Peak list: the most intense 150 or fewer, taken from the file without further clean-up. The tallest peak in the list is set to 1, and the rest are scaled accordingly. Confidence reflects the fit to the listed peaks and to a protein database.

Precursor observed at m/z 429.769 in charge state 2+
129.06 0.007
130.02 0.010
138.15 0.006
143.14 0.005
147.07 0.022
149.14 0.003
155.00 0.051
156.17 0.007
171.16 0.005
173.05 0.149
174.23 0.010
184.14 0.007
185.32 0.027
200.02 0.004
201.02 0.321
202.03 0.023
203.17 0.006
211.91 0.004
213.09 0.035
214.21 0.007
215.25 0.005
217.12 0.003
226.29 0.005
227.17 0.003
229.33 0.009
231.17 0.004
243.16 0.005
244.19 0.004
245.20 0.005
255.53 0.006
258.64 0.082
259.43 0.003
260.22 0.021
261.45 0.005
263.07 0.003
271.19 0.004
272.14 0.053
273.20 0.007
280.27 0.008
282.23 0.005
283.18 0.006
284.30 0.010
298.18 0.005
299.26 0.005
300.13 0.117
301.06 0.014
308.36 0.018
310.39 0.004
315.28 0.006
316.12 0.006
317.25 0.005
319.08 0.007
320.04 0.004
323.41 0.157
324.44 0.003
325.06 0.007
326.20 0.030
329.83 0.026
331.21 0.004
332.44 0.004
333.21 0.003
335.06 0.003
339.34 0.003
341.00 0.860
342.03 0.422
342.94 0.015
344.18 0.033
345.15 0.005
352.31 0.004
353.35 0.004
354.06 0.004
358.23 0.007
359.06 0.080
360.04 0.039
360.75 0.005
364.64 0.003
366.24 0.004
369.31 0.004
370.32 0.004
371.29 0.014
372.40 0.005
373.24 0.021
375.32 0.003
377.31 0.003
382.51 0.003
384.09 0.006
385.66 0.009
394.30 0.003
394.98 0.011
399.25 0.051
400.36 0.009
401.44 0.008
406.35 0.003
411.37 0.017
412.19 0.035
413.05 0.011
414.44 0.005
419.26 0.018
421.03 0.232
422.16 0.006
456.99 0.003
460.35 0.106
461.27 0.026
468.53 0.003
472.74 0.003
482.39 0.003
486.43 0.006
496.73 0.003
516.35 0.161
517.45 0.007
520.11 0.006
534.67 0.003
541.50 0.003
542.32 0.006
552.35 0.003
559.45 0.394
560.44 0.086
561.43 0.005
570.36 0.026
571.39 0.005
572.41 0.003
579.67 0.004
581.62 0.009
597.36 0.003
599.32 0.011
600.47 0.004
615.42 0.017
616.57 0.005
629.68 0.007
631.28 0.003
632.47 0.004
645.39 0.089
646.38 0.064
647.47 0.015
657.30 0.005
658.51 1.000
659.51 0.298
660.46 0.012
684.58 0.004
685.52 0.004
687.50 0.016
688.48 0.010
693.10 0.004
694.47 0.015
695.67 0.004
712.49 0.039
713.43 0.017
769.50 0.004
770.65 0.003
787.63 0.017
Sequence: AEVVSLIK (0.99)
Chemical formula: C39H71N9O12; Monoisotopic mass: 857.5222 Da; Explained intensity: 51%; Bond coverage: 6 of 7; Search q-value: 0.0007; Observed mass: 857.523 Da; Order not shown by the fragments: A1-E2
Fragment ions: y1 (147.07), a2 (173.05), b2 (201.02), y2 (260.22), a3 (272.14), b3 (300.13), y6++ (329.83), y3 (373.24), b4 (399.25), b4 isotope (400.36), parent-H2O++ (421.03), y4 (460.35), y4 isotope (461.27), y5 (559.45), y5 isotope (560.44), y6 (658.51), y6 isotope (659.51), b7 (712.49), b7 isotope (713.43)

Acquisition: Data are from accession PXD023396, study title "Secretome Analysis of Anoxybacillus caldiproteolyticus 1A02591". This sample is of Thermaerobacillus caldiproteolyticus origin. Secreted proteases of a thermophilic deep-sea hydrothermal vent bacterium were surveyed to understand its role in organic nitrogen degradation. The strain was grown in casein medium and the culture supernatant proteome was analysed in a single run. Peptides were produced with trypsin as the protease. These are CID spectra acquired on LTQ Orbitrap Elite. Fragments were measured at unit resolution, so match them within 0.5 m/z.